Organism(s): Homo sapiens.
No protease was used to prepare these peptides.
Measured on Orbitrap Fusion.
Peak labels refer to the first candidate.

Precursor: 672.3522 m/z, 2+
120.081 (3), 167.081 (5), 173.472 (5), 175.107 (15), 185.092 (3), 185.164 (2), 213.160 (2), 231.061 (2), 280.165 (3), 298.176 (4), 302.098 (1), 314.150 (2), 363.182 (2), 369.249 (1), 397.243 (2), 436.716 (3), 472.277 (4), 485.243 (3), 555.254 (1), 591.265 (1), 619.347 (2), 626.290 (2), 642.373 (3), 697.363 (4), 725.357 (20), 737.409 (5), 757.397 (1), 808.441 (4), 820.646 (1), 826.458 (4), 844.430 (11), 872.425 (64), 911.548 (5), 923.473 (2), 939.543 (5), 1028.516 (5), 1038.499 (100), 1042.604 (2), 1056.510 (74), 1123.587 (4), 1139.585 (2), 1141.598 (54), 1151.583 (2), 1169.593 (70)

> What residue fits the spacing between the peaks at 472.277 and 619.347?
A difference of 147.070 is observed; it matches phenylalanine (F), residue mass 147.068.

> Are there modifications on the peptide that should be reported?
Negative.

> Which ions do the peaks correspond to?
mz,ion
175.107,y2
472.277,y5
619.347,y6
1042.604,y10
231.061,b2
302.098,b3
555.254,b5
626.290,b6
725.357,b7
363.182,b7^2
872.425,b8
436.716,b8^2
485.243,b9^2
1056.510,b10
1169.593,b11
1038.499,b10-18
1151.583,b11-18
697.363,a7
844.430,a8
1028.516,a10
1141.598,a11
167.081,PS-18 internal
185.092,PS internal
185.164,IV-28 internal
213.160,IV internal
280.165,PSI-18 internal
298.176,PSI internal
397.243,PSIV internal
120.081,immonium F

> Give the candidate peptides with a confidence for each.
DDAPRAVFPSIVG
ID confidence: 99%

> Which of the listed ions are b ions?
b2, b3, b5, b6, b7, b8, b9, b10 and b11.

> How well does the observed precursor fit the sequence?
Calc. m/z 672.3513, error +1.3 ppm.

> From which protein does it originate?
Actin, cytoplasmic 2 (ACTG1, P63261), residues 24 to 36; number of other genes with the same peptide: 9.

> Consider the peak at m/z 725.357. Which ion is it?
The peak at m/z 725.357 comes from b7, that is, the first 7 residues (DDAPRAV), charge 1+.